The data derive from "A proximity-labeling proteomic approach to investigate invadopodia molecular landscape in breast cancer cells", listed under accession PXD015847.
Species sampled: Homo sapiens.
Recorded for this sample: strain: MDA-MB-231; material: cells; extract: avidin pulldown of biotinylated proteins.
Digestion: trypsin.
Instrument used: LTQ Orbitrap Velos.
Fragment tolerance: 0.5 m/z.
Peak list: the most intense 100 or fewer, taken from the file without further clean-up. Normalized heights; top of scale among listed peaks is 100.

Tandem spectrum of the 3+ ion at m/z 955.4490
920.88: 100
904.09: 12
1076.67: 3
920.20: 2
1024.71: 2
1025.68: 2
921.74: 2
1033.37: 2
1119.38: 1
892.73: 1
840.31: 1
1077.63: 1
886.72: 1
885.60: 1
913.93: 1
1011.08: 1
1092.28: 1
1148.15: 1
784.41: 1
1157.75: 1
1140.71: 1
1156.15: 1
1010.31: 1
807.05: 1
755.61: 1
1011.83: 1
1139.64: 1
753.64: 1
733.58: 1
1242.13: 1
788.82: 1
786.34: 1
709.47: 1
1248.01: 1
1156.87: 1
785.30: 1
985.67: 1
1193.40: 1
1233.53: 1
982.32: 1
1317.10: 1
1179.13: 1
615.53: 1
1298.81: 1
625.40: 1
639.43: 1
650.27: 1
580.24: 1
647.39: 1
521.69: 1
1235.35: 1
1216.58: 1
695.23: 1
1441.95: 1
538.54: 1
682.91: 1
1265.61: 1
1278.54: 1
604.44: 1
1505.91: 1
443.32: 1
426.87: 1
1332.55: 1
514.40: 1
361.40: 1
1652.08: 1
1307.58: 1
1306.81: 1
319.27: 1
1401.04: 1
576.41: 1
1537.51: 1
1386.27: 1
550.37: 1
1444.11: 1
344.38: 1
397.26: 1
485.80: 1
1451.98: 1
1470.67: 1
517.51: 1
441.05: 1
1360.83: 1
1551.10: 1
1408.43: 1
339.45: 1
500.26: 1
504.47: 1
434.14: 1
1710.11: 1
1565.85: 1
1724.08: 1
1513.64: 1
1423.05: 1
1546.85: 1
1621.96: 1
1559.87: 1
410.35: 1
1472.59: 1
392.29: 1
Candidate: no confident match